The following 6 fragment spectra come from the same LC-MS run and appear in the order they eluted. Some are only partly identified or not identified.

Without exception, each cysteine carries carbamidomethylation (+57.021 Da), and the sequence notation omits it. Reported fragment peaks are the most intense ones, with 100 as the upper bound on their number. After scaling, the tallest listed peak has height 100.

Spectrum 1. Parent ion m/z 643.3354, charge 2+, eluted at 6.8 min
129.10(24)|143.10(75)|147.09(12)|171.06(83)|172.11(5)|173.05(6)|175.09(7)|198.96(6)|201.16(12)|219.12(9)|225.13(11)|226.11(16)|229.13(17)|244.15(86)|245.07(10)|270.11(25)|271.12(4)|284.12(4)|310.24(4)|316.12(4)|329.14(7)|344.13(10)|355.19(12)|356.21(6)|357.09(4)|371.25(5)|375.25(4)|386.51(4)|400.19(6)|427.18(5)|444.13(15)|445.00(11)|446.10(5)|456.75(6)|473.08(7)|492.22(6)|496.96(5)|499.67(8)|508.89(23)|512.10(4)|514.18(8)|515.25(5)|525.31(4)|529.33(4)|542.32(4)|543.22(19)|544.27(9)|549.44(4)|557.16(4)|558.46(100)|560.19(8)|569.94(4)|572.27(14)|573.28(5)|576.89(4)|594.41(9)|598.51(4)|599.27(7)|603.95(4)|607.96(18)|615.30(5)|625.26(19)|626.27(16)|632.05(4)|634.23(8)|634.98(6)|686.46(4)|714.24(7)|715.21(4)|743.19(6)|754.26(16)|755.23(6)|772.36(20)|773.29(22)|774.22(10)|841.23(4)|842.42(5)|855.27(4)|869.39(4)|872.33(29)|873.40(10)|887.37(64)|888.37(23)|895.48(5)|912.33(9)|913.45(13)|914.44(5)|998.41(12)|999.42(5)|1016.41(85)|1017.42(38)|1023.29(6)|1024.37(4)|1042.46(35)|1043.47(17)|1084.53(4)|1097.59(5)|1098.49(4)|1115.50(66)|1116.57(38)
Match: AVVEDEAKAEPK
Chance of being right: 99%
Runners-up: nothing close
Fragment annotation: y1-H2O (129.10), a2 (143.10), y1 (147.09), b2 (171.06), y2-H2O (226.11), y2 (244.15), b3 (270.11), y3-H2O (355.19), a4 (371.25), y4-NH3 (427.18), y4 or y8++ (444.13), y9++ (508.89), b5 (514.18), y10++ (558.46), y5 (572.27), y5 M+1 (573.28), y11++ (607.96), b6-H2O (625.26), precursor-H2O++ (634.23), b7 (714.24), y7 (772.36), b8 (842.42), y8-H2O (869.39), y8 (887.37), y8 M+1 (888.37), b9-H2O (895.48), b9 (913.45), b9 M+1 (914.44), y9-H2O (998.41), y9 (1016.41), y9 M+1 (1017.42), b10 (1042.46), b10 M+1 (1043.47), y10-H2O (1097.59), y10 (1115.50), y10 M+1 (1116.57)

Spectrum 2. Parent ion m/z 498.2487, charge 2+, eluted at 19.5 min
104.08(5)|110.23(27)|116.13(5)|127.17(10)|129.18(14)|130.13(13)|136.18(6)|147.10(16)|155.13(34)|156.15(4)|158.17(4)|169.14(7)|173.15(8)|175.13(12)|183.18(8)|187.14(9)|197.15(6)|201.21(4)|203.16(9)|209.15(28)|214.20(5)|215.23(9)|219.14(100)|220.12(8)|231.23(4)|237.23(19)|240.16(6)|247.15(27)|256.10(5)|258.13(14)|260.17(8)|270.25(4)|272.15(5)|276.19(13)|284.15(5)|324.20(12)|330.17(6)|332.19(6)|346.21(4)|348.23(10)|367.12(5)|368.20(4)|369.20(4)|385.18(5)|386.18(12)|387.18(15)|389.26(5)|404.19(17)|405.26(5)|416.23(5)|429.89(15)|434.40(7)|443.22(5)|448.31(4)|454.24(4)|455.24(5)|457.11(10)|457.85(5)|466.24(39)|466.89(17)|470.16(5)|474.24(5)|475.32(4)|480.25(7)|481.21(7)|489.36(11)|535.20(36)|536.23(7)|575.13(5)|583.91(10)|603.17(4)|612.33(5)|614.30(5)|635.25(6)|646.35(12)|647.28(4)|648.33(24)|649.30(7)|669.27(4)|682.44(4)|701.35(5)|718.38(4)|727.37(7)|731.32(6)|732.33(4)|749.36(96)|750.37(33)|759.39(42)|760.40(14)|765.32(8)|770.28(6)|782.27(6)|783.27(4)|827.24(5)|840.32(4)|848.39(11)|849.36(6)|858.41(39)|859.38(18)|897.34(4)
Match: M(+15.99)VTLMQEK
Chance of being right: 99%
Runners-up: nothing close
Fragment annotation: immonium M (104.08), y1-H2O (129.18), y1 (147.10), a2 (219.14), b2 (247.15), y2-H2O (258.13), y2 (276.19), b3-H2O (330.17), b3 (348.23), y3-H2O (386.18), y3-NH3 (387.18), y3 (404.19), y3 M+1 (405.26), b4-H2O (443.22), precursor-H2O++ (489.36), y4 (535.20), y4 M+1 (536.23), y5 (648.33), y5 M+1 (649.30), y6-H2O (731.32), y6 (749.36), y6 M+1 (750.37), y7 (848.39)

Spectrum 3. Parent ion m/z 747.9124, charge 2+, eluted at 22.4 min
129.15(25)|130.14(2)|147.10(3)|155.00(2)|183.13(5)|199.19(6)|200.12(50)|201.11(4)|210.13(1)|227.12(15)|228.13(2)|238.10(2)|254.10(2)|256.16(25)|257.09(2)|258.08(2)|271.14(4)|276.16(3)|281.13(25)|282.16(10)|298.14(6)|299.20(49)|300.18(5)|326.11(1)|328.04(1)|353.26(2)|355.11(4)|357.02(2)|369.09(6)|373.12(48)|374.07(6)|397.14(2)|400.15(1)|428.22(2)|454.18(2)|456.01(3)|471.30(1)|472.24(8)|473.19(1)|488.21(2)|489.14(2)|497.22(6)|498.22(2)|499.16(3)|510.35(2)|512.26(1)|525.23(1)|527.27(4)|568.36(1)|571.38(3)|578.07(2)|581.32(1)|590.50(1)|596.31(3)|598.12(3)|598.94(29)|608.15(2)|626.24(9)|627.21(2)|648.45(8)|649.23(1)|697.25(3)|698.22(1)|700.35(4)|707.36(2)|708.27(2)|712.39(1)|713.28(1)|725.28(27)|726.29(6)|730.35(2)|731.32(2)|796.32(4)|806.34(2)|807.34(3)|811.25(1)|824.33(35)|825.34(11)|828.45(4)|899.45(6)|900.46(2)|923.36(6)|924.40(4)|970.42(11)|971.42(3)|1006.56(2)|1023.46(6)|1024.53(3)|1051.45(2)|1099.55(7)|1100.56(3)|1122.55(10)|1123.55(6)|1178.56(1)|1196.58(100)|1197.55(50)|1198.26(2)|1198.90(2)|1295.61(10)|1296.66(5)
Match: AKVPEAAQEVVPEK
Chance of being right: 99%
Runners-up: nothing close
Fragment annotation: y1-H2O (129.15), y1 (147.10), b2-NH3 (183.13), b2 (200.12), a3 (271.14), y2 (276.16), b3-H2O (281.13), b3 (299.20), y3-H2O (355.11), y3 (373.12), y3 M+1 (374.07), y4 (472.24), y4 M+1 (473.19), a5 (497.22), y5 (571.38), b6 (596.31), y11++ (598.94), y12++ (648.45), y6 (700.35), y7 (828.45), y8 (899.45), y8 M+1 (900.46), b9 (924.40), y9 (970.42), y9 M+1 (971.42), b10 (1023.46), b10 M+1 (1024.53), y10 (1099.55), y10 M+1 (1100.56), b11 (1122.55), b11 M+1 (1123.55), y11 (1196.58), y11 M+1 (1197.55), y12 (1295.61), y12 M+1 (1296.66)

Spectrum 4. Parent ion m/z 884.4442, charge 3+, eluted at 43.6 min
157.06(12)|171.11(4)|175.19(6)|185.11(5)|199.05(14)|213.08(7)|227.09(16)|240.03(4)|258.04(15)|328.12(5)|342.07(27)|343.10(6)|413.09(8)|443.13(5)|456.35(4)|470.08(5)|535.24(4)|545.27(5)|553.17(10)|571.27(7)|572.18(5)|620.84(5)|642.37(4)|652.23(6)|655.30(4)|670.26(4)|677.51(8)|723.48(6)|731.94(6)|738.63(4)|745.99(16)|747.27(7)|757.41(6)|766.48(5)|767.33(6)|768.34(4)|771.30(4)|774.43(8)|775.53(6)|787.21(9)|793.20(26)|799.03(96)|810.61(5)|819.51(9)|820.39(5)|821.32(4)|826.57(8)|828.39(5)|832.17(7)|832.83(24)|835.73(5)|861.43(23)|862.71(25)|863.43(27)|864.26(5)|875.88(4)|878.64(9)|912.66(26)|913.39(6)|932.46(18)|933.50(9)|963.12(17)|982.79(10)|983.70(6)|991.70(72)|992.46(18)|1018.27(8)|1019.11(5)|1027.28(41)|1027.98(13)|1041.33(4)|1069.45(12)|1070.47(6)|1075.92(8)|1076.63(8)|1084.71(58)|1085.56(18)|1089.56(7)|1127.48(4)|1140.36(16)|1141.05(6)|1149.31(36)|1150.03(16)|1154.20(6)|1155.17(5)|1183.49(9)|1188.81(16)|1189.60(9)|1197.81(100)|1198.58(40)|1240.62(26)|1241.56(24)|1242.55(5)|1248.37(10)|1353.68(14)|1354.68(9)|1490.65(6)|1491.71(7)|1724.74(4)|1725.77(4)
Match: GVTPEDAGTVSFHLGNHASSAQLTVR
Chance of being right: 99%
Runners-up: nothing close
Fragment annotation: b2 (157.06), y1 (175.19), b3-H2O (240.03), b3 (258.04), y10++ (535.24), a6 (571.27), b7-H2O (652.23), b7 (670.26), y13++ (677.51), y14++ (745.99), y7-NH3 (757.41), y7 (774.43), y23+++ (799.03), y15++ (819.51), b25+++ or y24-H2O+++ (826.57), b9 (828.39), y8 (861.43), y16++ (863.43), precursor-H2O+++ (878.64), y17++ (912.66), y9 (932.46), y9 M+1 (933.50), y18++ (963.12), b20++ or y19-H2O++ (982.79), y19++ (991.70), b21++ or y20-H2O++ (1018.27), y20++ (1027.28), y10 (1069.45), y10 M+1 (1070.47), y21++ (1084.71), y22++ (1149.31), y11 (1183.49), y23++ (1197.81), y12 (1240.62), y12 M+1 (1241.56), y24++ (1248.37), y13 (1353.68), y13 M+1 (1354.68), y14 (1490.65), y16 (1724.74), y16 M+1 (1725.77)

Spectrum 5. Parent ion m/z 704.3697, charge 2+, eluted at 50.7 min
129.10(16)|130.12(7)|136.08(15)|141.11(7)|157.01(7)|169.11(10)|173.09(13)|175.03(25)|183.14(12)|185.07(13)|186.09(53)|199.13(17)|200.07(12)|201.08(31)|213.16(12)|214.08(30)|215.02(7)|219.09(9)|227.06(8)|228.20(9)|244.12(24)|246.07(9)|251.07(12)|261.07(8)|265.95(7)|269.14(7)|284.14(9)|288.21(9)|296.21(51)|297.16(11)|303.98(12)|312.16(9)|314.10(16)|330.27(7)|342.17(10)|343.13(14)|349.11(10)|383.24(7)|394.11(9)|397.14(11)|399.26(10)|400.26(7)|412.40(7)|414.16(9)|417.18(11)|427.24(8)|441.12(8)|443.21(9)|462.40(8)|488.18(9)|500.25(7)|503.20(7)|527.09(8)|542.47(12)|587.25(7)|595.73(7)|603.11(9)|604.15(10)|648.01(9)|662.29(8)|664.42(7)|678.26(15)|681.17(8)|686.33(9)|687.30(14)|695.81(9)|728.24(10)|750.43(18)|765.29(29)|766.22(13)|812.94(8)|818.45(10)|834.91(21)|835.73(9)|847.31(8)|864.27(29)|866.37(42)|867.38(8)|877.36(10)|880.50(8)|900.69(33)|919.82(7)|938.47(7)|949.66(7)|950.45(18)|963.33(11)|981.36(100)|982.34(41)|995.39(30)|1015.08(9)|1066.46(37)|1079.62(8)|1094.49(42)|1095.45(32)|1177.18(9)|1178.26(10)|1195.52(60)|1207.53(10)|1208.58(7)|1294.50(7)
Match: LSLLDTSSEISSR
Chance of being right: 99%
Runners-up: nothing close
Fragment annotation: y1-H2O (157.01), a2 (173.09), y1 (175.03), b2 (201.08), b3-H2O (296.21), b3 (314.10), y3 (349.11), y7++ (383.24), a4 (399.26), b4 (427.24), y6 (678.26), y7 (765.29), y7 M+1 (766.22), y8 (866.37), y8 M+1 (867.38), y9-H2O (963.33), y9 (981.36), y9 M+1 (982.34), y10 (1094.49), y10 M+1 (1095.45), y11 (1207.53), y11 M+1 (1208.58), y12 (1294.50)

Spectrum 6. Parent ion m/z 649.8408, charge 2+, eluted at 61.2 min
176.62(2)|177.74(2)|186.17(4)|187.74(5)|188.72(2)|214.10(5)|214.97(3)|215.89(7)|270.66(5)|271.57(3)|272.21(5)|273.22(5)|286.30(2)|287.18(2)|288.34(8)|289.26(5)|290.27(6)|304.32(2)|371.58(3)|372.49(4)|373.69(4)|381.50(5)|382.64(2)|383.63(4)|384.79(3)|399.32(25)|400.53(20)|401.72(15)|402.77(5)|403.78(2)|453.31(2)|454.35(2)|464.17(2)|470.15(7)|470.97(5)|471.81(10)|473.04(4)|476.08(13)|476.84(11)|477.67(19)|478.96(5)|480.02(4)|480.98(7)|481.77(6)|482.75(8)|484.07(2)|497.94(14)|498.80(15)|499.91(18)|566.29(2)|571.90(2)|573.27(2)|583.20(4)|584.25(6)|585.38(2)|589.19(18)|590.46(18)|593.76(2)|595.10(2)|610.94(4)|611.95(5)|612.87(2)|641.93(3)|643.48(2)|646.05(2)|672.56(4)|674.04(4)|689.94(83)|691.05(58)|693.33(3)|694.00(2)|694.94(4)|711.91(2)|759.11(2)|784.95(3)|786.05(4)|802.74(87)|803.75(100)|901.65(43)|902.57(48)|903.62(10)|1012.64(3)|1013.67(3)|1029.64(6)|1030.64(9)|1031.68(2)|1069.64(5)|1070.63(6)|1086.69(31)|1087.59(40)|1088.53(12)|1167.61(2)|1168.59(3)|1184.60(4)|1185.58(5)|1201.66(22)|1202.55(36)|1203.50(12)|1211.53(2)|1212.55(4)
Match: unknown

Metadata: Organism of origin: Homo sapiens. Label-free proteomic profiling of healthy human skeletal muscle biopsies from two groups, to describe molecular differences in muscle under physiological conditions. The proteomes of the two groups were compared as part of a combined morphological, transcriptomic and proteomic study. Cryosections lysed in SDS buffer with sonication, reduced (TCEP), alkylated (IAA), S-Trap trypsin digestion; nano-LC C18 120 min gradient, DIA acquisition on Orbitrap with iRT standards; MaxQuant library-based LFQ. The sample: material: skeletal muscle biopsy; clinical group: healthy (no neuromuscular disorder); extract: whole tissue protein lysate, tryptic digest. Protein cleavage by trypsin. The spectra come from Orbitrap Fusion Lumos, and fragmentation was by HCD. MS2 resolution: low (0.5 m/z tolerance).